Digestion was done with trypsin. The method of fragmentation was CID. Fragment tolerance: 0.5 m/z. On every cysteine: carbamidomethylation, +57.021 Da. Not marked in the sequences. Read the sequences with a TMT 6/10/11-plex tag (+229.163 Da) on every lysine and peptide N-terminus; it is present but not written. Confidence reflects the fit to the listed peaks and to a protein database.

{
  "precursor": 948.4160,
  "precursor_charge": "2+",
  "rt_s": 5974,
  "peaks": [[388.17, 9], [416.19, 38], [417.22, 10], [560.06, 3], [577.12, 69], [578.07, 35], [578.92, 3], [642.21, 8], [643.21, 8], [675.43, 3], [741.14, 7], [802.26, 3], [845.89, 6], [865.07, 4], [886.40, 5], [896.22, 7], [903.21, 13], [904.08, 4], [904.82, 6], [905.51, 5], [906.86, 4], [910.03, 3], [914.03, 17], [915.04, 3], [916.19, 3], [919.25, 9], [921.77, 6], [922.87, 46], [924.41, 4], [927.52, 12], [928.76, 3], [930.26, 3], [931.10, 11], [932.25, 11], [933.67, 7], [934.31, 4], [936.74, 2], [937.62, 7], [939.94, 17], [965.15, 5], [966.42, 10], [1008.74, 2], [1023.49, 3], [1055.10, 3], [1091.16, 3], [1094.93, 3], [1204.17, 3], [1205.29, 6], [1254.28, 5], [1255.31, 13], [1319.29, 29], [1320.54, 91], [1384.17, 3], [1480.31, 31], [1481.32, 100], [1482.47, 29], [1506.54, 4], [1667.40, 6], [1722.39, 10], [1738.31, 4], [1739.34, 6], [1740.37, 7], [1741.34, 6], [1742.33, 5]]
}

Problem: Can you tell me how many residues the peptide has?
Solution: Number of residues: 12.

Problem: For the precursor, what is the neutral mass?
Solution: From (m/z − 1.00728) × 2 we get 1894.817 Da.

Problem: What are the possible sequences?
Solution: WPECECIDWSER
Certainty: 99%

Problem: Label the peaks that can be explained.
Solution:
388.17: a1
416.19: b1
417.22: b1 isotope
560.06: y4-NH3
577.12: y4
578.07: y4 isotope
642.21: b3
802.26: b4
903.21: a5
931.10: b5
965.15: y7
1091.16: b6
1204.17: b7
1254.28: y9
1319.29: b8
1480.31: y11